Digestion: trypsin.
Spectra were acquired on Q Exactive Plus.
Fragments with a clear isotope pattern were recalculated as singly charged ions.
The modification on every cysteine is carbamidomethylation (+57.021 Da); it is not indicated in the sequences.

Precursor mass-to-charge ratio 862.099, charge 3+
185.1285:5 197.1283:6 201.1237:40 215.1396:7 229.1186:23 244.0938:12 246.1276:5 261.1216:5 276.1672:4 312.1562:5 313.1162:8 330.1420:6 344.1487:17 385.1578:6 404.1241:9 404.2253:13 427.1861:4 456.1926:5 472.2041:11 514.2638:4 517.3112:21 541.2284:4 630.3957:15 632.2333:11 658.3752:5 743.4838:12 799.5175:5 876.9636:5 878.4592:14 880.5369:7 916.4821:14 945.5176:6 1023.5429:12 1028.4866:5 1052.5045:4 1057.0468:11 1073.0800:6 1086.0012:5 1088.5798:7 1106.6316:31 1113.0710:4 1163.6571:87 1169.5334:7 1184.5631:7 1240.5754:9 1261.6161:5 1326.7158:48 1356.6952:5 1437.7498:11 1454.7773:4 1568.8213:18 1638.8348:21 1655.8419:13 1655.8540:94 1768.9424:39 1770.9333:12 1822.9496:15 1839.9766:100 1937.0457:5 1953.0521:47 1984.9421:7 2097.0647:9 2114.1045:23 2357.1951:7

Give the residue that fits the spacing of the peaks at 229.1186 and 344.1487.
Delta = 115.0301; match: aspartate (D) (residue mass 115.0269).

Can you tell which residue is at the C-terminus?
R = arginine.

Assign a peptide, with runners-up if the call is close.
DLDQCIAISNQYGPEHLIIQTR
Estimated confidence: 0.99
Also possible: none in contention

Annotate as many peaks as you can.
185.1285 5 int IA
197.1283 6 unknown
201.1237 40 a2
215.1396 7 unknown
229.1186 23 b2
244.0938 12 int DQ
246.1276 5 unknown
261.1216 5 unknown
276.1672 4 y2
312.1562 5 unknown
313.1162 8 unknown
330.1420 6 int SNQ
344.1487 17 b3
385.1578 6 unknown
404.1241 9 int DQC
404.2253 13 y3
427.1861 4 unknown
456.1926 5 unknown
472.2041 11 b4
514.2638 4 unknown
517.3112 21 y4
541.2284 4 unknown
630.3957 15 y5
632.2333 11 b5
658.3752 5 unknown
743.4838 12 y6
799.5175 5 unknown
876.9636 5 unknown
878.4592 14 unknown
880.5369 7 y7
916.4821 14 unknown
945.5176 6 unknown
1023.5429 12 unknown
1028.4866 5 unknown
1052.5045 4 unknown
1057.0468 11 y18²⁺
1073.0800 6 unknown
1086.0012 5 unknown
1088.5798 7 unknown
1106.6316 31 y9
1113.0710 4 unknown
1163.6571 87 y10
1169.5334 7 unknown
1184.5631 7 unknown
1240.5754 9 b11-H2O
1261.6161 5 unknown
1326.7158 48 y11
1356.6952 5 unknown
1437.7498 11 y12-NH3
1454.7773 4 y12
1568.8213 18 y13
1638.8348 21 y14-NH3
1655.8419 13 unknown
1655.8540 94 y14
1768.9424 39 y15
1770.9333 12 unknown
1822.9496 15 y16-NH3
1839.9766 100 y16
1937.0457 5 unknown
1953.0521 47 y17
1984.9421 7 unknown
2097.0647 9 unknown
2114.1045 23 unknown
2357.1951 7 unknown

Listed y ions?
y2, y3, y4, y5, y6, y7, y9, y10, y11, y12, y13, y14, y15, y16, y17 and y18.